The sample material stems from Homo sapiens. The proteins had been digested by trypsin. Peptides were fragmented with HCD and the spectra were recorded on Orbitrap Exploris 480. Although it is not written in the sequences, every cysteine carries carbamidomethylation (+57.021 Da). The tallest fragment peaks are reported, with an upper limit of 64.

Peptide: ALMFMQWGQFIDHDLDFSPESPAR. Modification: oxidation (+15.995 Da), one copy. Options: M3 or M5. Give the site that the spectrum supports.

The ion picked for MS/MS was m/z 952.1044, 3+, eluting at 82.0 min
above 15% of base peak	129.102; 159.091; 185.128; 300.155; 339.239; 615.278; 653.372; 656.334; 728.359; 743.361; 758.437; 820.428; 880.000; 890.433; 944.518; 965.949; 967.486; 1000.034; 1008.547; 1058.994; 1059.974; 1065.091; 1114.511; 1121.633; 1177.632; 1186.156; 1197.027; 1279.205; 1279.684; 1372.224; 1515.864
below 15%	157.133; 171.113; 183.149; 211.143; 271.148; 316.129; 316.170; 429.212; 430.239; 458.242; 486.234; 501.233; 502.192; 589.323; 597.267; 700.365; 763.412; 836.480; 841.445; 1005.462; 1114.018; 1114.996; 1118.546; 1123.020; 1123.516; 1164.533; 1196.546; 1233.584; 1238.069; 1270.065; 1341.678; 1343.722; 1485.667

What is seen for b3+ at 316.170, y20++ at 1196.546 and y21++ at 1270.065 fits M5 and does not fit M3. The modification is placed on M5, which gives ALMFM[Oxidation]QWGQFIDHDLDFSPESPAR.

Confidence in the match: 0.99
Matched peaks: a2+ at 157.133, imm W at 159.091, b2+ at 185.128, b3+ at 316.170, y4+ at 430.239, y6+ at 656.334, y7+ at 743.361, y8+ at 890.433, y17++ at 965.949, y9+ at 1005.462, y18++ at 1058.994, y19-H2O++ at 1114.018, y19-NH3++ at 1114.511, y10+ at 1118.546, y19++ at 1123.020, y19++ iso1 at 1123.516, y20-CH4SO++ at 1164.533, y20++ at 1196.546, y11+ at 1233.584, y21-CH4SO++ at 1238.069, y21++ at 1270.065, y13+ at 1485.667
Likely also present: IGEWELIQESGVPLKPLFGPGYTGIR (3+), giving b2+ at 171.113, b3+ at 300.155, b4+ at 486.234, b5+ at 615.278, b6+ at 728.359, y7+ at 763.412, y8+ at 820.428, b7+ at 841.445, y11+ at 1177.632, y14+ at 1515.864